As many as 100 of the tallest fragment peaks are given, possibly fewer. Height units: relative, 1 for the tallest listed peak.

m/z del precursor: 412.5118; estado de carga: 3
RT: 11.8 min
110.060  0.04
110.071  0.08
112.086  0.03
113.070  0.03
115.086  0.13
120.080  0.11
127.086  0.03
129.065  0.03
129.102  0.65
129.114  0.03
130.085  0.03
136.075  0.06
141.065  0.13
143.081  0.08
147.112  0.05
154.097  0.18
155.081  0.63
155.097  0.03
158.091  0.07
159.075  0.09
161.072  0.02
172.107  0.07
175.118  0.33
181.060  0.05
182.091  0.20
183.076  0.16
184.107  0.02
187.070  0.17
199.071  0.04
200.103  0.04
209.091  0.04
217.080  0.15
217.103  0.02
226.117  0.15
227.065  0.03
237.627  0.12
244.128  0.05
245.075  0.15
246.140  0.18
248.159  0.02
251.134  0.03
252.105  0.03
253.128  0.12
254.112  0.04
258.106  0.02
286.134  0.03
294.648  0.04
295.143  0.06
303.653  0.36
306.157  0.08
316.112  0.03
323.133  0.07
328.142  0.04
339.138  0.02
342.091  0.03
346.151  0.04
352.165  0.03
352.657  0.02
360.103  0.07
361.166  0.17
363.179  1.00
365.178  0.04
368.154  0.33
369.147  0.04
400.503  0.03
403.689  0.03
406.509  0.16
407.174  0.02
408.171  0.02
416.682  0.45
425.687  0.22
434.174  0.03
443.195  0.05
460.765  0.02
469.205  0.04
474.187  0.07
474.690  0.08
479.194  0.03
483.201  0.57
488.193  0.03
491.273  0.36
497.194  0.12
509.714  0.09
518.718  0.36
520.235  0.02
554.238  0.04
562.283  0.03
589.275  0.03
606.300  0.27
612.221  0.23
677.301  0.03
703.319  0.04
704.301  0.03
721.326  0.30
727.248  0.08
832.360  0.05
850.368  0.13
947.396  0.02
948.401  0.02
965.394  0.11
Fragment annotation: 112.086: immonium R-NH3, 115.086: internal AA-CO, 129.114: immonium R, 143.081: internal AA, 158.091: y1-NH3, 159.075: internal AD-CO, 172.107: a2, 175.118: y1, 182.091: y3(2+), 183.076: b2-NH3, 187.070: internal AD, 200.103: b2, 217.080: internal DE-CO, 227.065: internal DE-H2O, 237.627: y4-NH3(2+), 244.128: internal DK, 245.075: internal DE, 246.140: y4(2+), 253.128: b3-H2O, 254.112: b3-NH3, 258.106: internal AAD, 294.648: y5-H2O(2+), 295.143: y5-NH3(2+), 303.653: y5(2+), 306.157: y2, 316.112: internal ADE, 342.091: internal DED-H2O, 346.151: y3-NH3, 352.165: y6-H2O(2+), 352.657: y6-NH3(2+), 360.103: internal DED, 361.166: y6(2+), 363.179: y3, 368.154: b4-H2O, 406.509: precursor-H2O(3+), 416.682: y7-H2O(2+), 425.687: y7(2+), 474.690: y8-NH3(2+), 483.201: y8(2+), 488.193: internal EDDK, 491.273: y4, 497.194: b5-H2O, 509.714: y9-H2O(2+), 518.718: y9(2+), 554.238: y10(2+), 589.275: y5-NH3, 606.300: y5, 612.221: b6-H2O, 703.319: y6-H2O, 704.301: y6-NH3, 721.326: y6, 727.248: b7-H2O, 832.360: y7-H2O, 850.368: y7, 965.394: y8
Match: QAADEDDKGMR [99%]
Formula: C47H78N16O21S; Precursor mass error: -9.1 ppm; Intensity explained: 72%; Backbone bonds with an ion: 10 of 10; Source protein: Protein PRRC2A (PRRC2A, P48634); Species: Homo sapiens; Order not fixed by the main ion series: none

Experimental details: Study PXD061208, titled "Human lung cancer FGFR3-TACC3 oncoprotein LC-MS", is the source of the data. Sample species: Homo sapiens. The peptides come from proteins digested with trypsin. The instrument was Orbitrap Exploris 480, and the fragmentation method was HCD.